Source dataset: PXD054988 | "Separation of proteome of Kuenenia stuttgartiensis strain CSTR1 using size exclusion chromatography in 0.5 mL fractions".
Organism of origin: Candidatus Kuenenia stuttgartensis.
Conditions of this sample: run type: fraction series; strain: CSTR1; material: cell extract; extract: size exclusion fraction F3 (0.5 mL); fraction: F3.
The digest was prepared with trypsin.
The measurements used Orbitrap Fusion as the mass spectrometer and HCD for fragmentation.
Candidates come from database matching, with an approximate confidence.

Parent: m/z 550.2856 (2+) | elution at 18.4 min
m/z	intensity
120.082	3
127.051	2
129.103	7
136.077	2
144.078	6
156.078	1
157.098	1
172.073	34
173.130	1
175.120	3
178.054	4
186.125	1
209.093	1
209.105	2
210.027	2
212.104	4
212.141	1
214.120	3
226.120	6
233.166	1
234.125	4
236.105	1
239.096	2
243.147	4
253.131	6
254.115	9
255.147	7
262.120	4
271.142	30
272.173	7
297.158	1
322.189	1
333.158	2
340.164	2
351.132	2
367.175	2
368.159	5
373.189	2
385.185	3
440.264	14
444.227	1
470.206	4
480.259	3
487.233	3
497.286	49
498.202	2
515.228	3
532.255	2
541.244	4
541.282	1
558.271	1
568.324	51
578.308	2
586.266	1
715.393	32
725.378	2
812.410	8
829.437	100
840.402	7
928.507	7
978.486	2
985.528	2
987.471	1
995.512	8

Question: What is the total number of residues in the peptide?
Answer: Peptide length = 11 residues.

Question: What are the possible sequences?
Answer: NGVNFAGPAPR (almost certain)

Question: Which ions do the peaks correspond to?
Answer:
imm. F: 120.08
int. GV-CO: 129.10
a2+: 144.08
int. GV: 157.10
b2+: 172.07
y1+: 175.12
int. VN-CO: 186.13
int. VN: 214.12
int. AGP: 226.12
int. NF-CO: 234.13
a3+: 243.15
b3-H2O+: 253.13
b3-NH3+: 254.12
y2-NH3+: 255.15
int. NF: 262.12
b3+: 271.14
y2+: 272.17
int. AGPA: 297.16
int. NFA: 333.16
b4-H2O+: 367.18
b4-NH3+: 368.16
int. FAGP: 373.19
b4+: 385.19
y4+: 440.26
y5-NH3+: 480.26
y5+: 497.29
b5-NH3+: 515.23
b5+: 532.26
prec-H2O++: 541.28
y6+: 568.32
b6-NH3+: 586.27
y7+: 715.39
y8-NH3+: 812.41
y8+: 829.44
y9+: 928.51
y10+: 985.53

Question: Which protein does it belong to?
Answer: Similar to the Rieske Protein II of bc1 complex (qcrB, Q1Q5P2, Kuenenia stuttgartiensis), residues 132 to 142.

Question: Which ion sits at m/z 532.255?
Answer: The ion b5+ accounts for m/z 532.255: the first 5 residues (NGVNF), charge 1+.

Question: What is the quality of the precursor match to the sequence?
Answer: Error -0.4 ppm vs. calculated m/z 550.2858.

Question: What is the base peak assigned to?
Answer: m/z 829.437 = y8+; the last 8 residues (NFAGPAPR), charge 1+.